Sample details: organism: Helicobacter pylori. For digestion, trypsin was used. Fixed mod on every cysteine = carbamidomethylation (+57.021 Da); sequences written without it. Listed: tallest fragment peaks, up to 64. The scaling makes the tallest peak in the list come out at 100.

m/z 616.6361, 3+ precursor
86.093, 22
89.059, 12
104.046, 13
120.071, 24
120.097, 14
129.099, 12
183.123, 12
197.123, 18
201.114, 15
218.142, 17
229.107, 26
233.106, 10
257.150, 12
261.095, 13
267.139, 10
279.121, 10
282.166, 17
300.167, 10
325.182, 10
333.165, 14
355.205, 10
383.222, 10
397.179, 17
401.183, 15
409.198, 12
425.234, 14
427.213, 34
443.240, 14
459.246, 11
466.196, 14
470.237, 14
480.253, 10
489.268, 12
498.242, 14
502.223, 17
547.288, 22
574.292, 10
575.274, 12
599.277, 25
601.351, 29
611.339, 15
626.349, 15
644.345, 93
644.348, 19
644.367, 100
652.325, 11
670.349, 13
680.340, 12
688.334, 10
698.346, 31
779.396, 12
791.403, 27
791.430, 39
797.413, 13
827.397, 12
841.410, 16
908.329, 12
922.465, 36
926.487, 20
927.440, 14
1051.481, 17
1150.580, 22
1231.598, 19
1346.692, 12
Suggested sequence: EVWSPVVEMFPTIDAK, strong
Mods: none
Molecular formula: C86H130N18O25S
Calculated mass: 1846.9175 Da
Mass error: -16.8 ppm
Share of listed intensity explained: 31%
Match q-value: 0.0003
Precursor neutral mass: 1846.886 Da
Residues the ladder does not order: E1-S4, P11-K16
Ions assigned:
y7: 791.430
y8: 922.465
int. PTID: 427.213
b6: 698.346
b5: 599.277
y10: 1150.580
immonium L/I: 86.093
y6: 644.348
b3-H2O: 397.179
b4: 502.223
y6-H2O: 626.349
int. VWSP: 470.237
int. PVVE: 425.234
a6: 670.349
b7: 797.413
b6-H2O: 680.340
b7-H2O: 779.396
y12: 1346.692